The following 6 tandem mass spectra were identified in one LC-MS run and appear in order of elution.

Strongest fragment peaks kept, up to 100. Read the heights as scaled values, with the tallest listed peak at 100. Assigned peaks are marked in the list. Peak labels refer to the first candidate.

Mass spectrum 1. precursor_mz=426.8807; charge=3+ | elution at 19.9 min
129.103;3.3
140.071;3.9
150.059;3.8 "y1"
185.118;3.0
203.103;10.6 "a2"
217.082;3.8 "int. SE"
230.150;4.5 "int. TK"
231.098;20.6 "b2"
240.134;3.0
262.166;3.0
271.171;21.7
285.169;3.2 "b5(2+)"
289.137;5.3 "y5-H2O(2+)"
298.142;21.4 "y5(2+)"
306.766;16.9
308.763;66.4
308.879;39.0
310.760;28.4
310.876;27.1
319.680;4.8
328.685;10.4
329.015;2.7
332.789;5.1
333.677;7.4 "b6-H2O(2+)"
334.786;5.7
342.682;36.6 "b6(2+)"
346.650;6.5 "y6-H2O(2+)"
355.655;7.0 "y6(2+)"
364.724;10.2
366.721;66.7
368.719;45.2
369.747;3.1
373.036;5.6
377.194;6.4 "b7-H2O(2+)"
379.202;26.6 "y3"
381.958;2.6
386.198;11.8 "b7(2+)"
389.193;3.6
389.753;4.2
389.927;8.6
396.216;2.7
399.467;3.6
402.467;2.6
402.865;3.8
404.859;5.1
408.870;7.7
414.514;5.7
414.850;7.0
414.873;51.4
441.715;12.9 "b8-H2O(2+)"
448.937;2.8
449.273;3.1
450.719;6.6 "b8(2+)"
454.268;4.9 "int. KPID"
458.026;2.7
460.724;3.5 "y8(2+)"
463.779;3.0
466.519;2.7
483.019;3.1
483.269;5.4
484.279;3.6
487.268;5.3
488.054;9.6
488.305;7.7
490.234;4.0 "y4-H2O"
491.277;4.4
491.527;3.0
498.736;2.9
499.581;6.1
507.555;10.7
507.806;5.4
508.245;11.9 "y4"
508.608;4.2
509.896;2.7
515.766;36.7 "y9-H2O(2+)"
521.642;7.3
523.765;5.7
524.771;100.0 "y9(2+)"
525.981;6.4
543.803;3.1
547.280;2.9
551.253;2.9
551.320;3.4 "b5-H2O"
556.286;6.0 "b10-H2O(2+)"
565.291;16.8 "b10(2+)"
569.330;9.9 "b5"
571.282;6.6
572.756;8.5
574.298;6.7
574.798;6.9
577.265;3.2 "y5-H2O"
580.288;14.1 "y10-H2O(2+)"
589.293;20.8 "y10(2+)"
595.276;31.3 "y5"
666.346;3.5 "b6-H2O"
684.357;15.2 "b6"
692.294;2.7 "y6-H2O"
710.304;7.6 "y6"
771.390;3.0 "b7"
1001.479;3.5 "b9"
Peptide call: TEKPIDSETKM
Confidence in the match: very high, 99%
Other possibilities: none found
Bond coverage: 9 of 10
Order not fixed by the main ion series: P4-I5

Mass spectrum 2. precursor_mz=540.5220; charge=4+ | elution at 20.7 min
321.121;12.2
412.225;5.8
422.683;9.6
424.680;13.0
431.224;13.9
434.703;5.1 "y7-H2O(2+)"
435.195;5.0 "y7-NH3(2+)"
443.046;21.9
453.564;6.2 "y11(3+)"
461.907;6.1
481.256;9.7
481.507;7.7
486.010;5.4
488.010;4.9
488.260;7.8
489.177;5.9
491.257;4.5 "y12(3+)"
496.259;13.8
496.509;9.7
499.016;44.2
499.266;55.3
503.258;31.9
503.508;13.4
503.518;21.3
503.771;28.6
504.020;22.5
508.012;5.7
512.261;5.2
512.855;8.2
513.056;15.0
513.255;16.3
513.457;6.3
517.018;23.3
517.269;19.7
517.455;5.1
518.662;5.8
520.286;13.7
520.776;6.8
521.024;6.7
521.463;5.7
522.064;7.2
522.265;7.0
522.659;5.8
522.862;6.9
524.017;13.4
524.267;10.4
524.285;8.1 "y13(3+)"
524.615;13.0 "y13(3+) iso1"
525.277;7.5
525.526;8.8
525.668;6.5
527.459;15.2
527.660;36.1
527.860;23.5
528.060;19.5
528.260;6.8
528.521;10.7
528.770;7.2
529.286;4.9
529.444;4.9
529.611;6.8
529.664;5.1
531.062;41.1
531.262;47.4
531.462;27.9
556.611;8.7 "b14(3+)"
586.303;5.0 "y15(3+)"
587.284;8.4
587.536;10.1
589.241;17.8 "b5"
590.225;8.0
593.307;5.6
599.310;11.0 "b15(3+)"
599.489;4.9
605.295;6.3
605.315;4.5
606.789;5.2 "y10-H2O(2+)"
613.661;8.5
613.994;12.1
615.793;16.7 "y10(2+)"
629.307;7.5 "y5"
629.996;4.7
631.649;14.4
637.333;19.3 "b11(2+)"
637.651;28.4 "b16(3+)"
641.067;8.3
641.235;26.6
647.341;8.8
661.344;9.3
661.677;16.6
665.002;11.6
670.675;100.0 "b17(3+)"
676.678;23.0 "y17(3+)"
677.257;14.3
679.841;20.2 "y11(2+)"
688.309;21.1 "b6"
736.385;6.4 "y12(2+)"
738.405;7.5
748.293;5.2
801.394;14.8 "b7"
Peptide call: MRDGEVIKESKQEHKDVM
Confidence in the match: very high, 99%
Other possibilities: none found
Bond coverage: 12 of 17
Order not fixed by the main ion series: R2-D3, G4-E5, E9-K11, Q12-E13

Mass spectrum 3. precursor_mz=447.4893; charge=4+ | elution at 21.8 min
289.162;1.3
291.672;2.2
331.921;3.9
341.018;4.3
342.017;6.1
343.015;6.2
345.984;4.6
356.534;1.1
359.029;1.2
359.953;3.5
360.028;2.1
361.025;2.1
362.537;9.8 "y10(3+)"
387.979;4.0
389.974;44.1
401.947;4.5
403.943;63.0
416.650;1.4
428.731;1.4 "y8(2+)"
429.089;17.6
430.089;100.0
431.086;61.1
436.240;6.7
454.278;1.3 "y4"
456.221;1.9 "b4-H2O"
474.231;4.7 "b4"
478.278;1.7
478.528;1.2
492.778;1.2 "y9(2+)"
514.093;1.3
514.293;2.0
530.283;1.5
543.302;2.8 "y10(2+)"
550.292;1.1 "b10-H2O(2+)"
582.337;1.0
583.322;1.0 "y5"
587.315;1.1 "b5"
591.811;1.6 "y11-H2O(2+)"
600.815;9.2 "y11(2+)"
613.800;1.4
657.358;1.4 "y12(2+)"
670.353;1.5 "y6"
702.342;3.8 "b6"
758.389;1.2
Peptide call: RETSLDTKSVSEGHLK
Confidence in the match: high, 90%
Other possibilities: none found
Bond coverage: 8 of 15
Order not fixed by the main ion series: R1-S4, S9-V10, G13-K16

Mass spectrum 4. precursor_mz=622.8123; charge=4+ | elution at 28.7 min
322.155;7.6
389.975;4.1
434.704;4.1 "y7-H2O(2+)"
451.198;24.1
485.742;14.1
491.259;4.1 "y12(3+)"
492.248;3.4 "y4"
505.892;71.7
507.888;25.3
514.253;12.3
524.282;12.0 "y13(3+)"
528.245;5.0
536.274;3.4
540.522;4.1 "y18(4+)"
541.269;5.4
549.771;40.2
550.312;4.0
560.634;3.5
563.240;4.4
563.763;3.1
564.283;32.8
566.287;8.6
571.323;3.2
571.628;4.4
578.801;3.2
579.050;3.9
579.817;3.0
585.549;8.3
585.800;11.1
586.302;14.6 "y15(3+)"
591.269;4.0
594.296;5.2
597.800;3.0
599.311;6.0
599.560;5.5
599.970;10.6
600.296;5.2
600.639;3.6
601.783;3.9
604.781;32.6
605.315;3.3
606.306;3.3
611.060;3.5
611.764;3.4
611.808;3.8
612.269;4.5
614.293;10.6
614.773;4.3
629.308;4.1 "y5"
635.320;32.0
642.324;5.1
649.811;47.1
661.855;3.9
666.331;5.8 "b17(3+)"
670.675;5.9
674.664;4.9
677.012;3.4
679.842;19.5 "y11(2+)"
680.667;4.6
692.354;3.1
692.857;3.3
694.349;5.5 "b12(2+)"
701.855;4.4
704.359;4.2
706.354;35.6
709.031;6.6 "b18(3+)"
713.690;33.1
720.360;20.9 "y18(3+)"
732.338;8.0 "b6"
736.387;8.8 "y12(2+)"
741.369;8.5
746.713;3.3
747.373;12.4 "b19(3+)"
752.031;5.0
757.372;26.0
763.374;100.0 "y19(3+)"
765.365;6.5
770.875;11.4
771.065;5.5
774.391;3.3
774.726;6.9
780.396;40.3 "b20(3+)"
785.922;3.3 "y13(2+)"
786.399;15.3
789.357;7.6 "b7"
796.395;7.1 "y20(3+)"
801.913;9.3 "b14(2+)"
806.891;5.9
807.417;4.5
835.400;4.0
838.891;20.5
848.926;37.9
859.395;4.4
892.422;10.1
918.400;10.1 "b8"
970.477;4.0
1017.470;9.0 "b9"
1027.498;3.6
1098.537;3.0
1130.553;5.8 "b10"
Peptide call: TVEMRDGEVIKESKQEHKDVM
Confidence in the match: very high, 99%
Other possibilities: none found
Bond coverage: 15 of 20
Order not fixed by the main ion series: M4-D6, K11-E12, S13-K14, Q15-E16

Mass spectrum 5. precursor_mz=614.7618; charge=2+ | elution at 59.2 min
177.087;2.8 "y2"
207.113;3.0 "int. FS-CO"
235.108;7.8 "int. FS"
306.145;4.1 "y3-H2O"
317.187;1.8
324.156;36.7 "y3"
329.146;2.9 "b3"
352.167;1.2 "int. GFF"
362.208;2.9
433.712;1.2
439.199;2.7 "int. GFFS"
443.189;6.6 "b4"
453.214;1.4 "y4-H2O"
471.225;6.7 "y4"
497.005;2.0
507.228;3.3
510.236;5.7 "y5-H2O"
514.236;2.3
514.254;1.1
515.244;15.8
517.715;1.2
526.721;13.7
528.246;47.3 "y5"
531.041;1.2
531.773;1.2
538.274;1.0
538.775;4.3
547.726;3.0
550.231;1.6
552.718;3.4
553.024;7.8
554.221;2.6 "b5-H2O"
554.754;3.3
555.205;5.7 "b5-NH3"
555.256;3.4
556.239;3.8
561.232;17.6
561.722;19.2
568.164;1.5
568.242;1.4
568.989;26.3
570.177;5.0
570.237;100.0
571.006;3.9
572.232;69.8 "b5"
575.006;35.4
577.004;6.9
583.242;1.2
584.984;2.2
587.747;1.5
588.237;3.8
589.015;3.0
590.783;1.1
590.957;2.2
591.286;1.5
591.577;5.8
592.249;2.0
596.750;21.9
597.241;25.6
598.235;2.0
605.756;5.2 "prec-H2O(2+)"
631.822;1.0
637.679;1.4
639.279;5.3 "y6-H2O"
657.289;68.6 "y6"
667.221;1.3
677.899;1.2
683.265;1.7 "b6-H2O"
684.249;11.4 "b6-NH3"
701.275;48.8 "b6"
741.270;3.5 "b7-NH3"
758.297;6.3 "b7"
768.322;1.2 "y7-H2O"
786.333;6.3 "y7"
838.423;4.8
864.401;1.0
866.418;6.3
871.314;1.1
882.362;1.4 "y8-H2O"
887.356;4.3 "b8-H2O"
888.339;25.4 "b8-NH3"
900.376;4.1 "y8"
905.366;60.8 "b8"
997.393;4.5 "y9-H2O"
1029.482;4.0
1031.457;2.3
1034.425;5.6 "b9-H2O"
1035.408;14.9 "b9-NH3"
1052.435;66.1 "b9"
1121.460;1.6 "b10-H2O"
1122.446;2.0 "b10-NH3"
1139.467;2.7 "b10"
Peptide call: VNDNEEGFFSA
Confidence in the match: very high, 99%
Other possibilities: none found
Bond coverage: 8 of 10
Order not fixed by the main ion series: V1-D3

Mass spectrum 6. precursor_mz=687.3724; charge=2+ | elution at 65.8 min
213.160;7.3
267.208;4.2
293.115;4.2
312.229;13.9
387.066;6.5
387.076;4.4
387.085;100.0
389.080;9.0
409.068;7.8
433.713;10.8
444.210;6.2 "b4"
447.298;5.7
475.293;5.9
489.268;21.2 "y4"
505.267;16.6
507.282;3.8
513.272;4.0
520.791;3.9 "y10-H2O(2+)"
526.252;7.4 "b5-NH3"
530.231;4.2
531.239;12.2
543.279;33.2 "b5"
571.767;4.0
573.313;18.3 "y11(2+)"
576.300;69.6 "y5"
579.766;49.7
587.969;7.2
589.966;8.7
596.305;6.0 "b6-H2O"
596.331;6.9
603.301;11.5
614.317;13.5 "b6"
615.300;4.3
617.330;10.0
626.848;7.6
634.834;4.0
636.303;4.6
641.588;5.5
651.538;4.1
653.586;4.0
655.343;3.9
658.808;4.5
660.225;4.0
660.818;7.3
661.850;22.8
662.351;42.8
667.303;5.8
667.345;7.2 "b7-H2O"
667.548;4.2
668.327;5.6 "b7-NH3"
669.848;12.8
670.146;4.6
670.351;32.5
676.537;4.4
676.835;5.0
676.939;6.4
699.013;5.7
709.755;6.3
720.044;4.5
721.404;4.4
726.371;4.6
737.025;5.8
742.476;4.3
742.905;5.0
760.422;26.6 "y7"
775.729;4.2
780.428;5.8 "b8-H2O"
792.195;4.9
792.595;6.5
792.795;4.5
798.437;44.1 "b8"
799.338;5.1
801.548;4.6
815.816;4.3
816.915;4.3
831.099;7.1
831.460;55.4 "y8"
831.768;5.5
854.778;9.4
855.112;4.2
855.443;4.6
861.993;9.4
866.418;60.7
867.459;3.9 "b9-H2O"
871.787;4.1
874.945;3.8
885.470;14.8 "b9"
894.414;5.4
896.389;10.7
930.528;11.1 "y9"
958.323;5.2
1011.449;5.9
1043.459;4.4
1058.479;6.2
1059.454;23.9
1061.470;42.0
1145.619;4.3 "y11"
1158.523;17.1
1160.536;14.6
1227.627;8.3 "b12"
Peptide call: DLSQVAAISNDLK
Confidence in the match: high, 95%
Other possibilities: none found
Bond coverage: 7 of 12
Order not fixed by the main ion series: D1-L2, S3-Q4, A7-I8, N10-L12

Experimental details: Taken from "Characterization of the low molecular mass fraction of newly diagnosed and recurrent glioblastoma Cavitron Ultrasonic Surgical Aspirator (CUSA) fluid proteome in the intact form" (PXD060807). The sample is from Homo sapiens. Pilot peptidomic study of the low molecular mass (<10 kDa) fraction of ultrasonic surgical aspirator (CUSA) fluid from newly diagnosed and recurrent glioblastoma. Fluid was pooled by tumor state and collection zone: tumor core, the 5-ALA fluorescent periphery and the non-fluorescent periphery. Each of the six pools was analysed intact by LC-MS in technical triplicate. CUSA fluid centrifuged and pooled; 50 µg protein diluted in 0.1% formic acid and filtered through a 10 kDa FASP device; filtrate lyophilized and analysed undigested by nanoLC C18, Orbitrap Elite positive ESI, top-20 CID DDA. The sample: material: CUSA fluid from 5-ALA negative periphery; clinical group: newly diagnosed glioblastoma; extract: <10 kDa filtrate, intact peptides (FASP); pooling: pooled across patients. The analysis was done without digesting the sample with a protease. Measurements were performed with LTQ Orbitrap Elite as the instrument.